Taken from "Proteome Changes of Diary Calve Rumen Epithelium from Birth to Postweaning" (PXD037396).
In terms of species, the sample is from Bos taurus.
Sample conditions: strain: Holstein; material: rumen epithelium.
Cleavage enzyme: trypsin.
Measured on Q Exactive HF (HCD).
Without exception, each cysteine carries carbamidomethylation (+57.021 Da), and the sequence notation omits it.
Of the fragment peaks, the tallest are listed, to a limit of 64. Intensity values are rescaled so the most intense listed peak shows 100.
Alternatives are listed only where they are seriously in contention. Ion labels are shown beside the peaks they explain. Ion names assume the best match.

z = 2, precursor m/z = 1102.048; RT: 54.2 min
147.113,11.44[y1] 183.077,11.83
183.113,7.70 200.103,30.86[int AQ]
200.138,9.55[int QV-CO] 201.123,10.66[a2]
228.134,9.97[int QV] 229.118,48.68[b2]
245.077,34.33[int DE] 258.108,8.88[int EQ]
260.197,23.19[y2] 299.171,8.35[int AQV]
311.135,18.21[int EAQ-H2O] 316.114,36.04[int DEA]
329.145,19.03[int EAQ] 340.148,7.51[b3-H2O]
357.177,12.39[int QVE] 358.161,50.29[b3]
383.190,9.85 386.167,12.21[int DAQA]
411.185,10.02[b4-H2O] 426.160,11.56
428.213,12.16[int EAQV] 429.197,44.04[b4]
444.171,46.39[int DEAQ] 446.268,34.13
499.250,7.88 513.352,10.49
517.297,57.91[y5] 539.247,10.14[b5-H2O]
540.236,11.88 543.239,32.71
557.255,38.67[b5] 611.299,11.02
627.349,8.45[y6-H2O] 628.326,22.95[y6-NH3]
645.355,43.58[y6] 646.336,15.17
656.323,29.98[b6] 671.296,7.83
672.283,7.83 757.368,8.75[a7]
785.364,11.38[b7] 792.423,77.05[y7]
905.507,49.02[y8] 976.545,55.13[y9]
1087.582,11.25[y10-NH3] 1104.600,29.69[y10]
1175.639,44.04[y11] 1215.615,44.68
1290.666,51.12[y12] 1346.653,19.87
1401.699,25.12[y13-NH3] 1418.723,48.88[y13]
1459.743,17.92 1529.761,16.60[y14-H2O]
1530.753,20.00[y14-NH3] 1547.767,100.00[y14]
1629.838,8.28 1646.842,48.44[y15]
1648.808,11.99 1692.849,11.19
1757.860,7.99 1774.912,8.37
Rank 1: IDEAQVEQDAQALFQAGELK (prob. 99%)
PTMs: none
Calculated monoisotopic mass: 2202.0804 Da
Matched intensity: 80%
Protein: Annexin A5 (ANXA5, P81287)
Protein positions: 167-186
Organism: Bos taurus
Measured neutral mass: 2202.081 Da
Order not fixed by the main ion series: I1-D2, A16-E18